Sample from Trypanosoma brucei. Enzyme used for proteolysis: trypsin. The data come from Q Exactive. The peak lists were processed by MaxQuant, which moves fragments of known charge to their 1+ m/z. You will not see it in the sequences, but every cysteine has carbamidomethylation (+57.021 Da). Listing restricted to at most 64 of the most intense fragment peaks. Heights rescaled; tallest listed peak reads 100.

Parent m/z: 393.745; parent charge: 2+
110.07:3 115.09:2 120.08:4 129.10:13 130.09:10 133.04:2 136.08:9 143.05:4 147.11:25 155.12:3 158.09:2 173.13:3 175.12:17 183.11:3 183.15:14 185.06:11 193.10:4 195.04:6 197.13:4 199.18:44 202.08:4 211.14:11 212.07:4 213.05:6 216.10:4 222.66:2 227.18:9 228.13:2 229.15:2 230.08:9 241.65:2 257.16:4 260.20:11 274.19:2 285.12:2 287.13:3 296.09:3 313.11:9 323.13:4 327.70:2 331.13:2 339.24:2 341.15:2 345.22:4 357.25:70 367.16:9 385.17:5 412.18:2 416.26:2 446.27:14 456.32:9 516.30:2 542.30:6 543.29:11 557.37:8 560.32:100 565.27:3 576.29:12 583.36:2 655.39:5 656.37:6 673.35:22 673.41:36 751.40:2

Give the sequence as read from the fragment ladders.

The precursor appears at m/z 393.745 with charge 2+; its neutral mass is 785.475 Da.

The y series is read from the C-terminus and starts from water plus a proton (19.018):
y1 175.12: +156.10 = R
y2 274.19: +99.07 = V
y3 345.22: +71.03 = A
y4 446.27: +101.05 = T
y5 560.32: +114.05 = N
y6 673.41: +113.09 = L/I
Whole peptide (MH+) minus the last y ion: 113.07 = L/I

Assigned peptide ILNTAVR, theoretical mass 785.476 Da. Caveat: nothing in these steps tells L from I.

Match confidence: firm
Marked peaks:
* 158.09 = y1-NH3
* 175.12 = y1
* 199.18 = a2
* 216.10 = internal-NT
* 227.18 = b2
* 228.13 = internal-LN
* 257.16 = y2-NH3
* 274.19 = y2
* 287.13 = internal-NTA
* 345.22 = y3
* 446.27 = y4
* 542.30 = y5-H2O
* 543.29 = y5-NH3
* 560.32 = y5
* 655.39 = y6-H2O
* 656.37 = y6-NH3
* 673.41 = y6